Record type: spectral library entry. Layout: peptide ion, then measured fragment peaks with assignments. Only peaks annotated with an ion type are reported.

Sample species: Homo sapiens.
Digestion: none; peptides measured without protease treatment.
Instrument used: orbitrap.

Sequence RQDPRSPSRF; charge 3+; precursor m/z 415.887
112.087:3 immonium R-NH3
120.081:4 immonium F
166.085:1 y1
254.161:3 int. PR
285.165:2 b2
382.183:1 b3-H2O
383.167:4 b3-NH3
400.193:51 b3
506.272:3 y4
525.277:1 int. PRSPS
593.304:7 y5
681.376:6 int. PRSPSR
732.381:1 y6-NH3
829.426:13 y7-NH3
846.457:100 y7
1245.649:7 precursor
ID confidence: confident, 99%

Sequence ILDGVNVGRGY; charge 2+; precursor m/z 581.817
86.097:78 immonium L/I
87.055:2 immonium N
136.076:100 immonium Y
182.081:19 y1
199.180:31 a2
221.092:2 y2-H2O
227.175:8 b2
239.103:5 y2
272.124:4 int. DGV
452.225:11 y4
551.293:2 y5
665.336:24 y6
821.426:33 y8
936.454:68 y9
1049.533:15 y10
ID confidence: confident, 99%

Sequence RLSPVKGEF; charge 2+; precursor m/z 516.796
72.080:17 immonium V
84.045:6 immonium E-H2O
84.081:20 immonium K-NH3
86.097:40 immonium L/I
120.081:18 immonium F
166.086:17 y1
277.118:6 y2-H2O
357.223:6 b3
360.729:5 b7-H2O++
480.247:3 y4
525.349:10 a5
553.345:31 b5
681.438:24 b6
738.455:10 b7
867.504:26 b8
1032.579:100 precursor
ID confidence: confident, 99%

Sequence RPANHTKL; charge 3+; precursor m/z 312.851
70.066:41 immonium P
74.061:6 immonium T
84.081:20 immonium K-NH3
86.097:100 immonium L/I
87.056:10 immonium N
110.071:38 immonium H
112.087:9 immonium R-NH3
132.102:15 y1
212.138:4 int. TK-H2O
230.150:10 int. TK
239.113:5 int. HT
249.655:5 y4++
254.160:13 b2
260.196:4 y2
306.848:6 precursor-H2O+++
325.200:18 b3
361.245:6 y3
394.218:8 b7-H2O++
411.244:7 a4
439.241:31 b4
548.305:20 a5
559.275:20 b5-NH3
576.299:23 b5
659.336:14 b6-H2O
660.314:7 b6-NH3
677.341:18 b6
788.419:20 b7-NH3
ID confidence: confident, 99%